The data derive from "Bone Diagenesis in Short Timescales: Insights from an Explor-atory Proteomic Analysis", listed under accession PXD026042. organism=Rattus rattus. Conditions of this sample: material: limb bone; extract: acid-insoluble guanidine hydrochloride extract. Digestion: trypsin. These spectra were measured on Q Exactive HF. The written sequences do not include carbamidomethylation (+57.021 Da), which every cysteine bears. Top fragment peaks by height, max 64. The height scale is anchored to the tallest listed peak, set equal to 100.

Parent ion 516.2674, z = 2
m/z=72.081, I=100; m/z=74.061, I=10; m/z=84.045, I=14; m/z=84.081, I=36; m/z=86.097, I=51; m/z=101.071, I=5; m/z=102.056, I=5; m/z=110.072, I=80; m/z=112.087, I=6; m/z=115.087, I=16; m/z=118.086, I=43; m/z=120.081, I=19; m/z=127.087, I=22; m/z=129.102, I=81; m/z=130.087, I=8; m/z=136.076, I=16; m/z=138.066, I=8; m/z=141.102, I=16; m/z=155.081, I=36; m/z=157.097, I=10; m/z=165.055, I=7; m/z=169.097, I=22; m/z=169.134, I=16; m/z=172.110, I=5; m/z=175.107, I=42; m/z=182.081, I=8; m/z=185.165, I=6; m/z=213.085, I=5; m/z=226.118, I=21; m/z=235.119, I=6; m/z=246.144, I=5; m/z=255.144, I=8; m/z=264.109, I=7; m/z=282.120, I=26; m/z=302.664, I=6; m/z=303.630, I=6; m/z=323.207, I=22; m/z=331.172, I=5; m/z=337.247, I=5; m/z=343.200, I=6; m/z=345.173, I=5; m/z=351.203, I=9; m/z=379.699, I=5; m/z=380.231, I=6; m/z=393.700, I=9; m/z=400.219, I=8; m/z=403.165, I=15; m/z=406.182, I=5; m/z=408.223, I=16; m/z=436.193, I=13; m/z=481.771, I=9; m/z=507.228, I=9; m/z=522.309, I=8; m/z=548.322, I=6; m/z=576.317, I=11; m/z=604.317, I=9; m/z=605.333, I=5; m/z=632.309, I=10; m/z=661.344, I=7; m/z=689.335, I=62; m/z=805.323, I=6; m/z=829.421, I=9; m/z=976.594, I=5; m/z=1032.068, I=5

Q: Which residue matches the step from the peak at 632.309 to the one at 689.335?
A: Gap of 57.026 observed, consistent with residue mass 57.021 for glycine (G).

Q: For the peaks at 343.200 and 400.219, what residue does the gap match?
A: They sit 57.019 apart, and that matches glycine (G) (residue mass 57.021).

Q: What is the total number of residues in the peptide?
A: 12 residues in total.

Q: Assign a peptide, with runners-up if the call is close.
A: {"SGHPGPVGPAGV": "99%"}

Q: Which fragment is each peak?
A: immonium V 72.08, immonium H 110.07, y1 118.09, y2-H2O 157.10, y2 175.11, GPA internal 226.12, y3 246.14, b3-H2O 264.11, b3 282.12, y4 343.20, b8++ 345.17, PGPV internal 351.20, b9++ 393.70, y5 400.22, PGPVG internal 408.22, b5 436.19, a7 604.32, b7 632.31, a8 661.34, b8 689.34

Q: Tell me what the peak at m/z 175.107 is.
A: m/z 175.107 is labelled y2, which refers to the last 2 residues (GV), charge 1+.